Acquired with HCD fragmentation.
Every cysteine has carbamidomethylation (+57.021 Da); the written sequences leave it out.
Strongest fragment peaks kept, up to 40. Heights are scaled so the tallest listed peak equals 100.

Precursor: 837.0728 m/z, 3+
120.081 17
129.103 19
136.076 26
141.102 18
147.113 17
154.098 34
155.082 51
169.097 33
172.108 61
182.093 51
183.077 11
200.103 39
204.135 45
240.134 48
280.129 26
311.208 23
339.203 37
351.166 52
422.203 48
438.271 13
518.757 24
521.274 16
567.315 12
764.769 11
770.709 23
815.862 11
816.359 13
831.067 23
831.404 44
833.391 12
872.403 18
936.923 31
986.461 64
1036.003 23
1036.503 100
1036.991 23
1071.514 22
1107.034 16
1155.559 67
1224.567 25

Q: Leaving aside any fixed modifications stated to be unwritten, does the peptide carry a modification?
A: Modifications to report: none.

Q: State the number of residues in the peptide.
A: Its length is 23 residues.

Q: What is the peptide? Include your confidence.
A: QAPAAVVELENYGMPFSRTEDGK
How sure: confident, 99%

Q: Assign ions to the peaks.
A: 1036.503 y9, 1155.559 y21^2, 986.461 y17^2, 172.108 a2, 351.166 b4-NH3, 182.093 b2-H2O, 240.134 int APA, 422.203 b5-NH3, 204.135 y2, 831.404 precursor-NH3^3, 200.103 b2, 339.203 int PAAV, 169.097 int AP, 936.923 y16^2, 136.076 immonium Y, 280.129 b3-NH3, 1224.567 y11, 518.757 y9^2, 770.709 y21^3, 1036.003 y18^2, 831.067 precursor-H2O^3, 1071.514 y19^2, 129.103 y1-H2O, 872.403 y15^2, 141.102 int AP-CO, 120.081 immonium F, 147.113 y1, 521.274 b6-NH3, 1107.034 y20^2, 438.271 int PAAVV, 816.359 y14^2 isotope, 567.315 int PAAVVE, 183.077 b2-NH3, 815.862 y14^2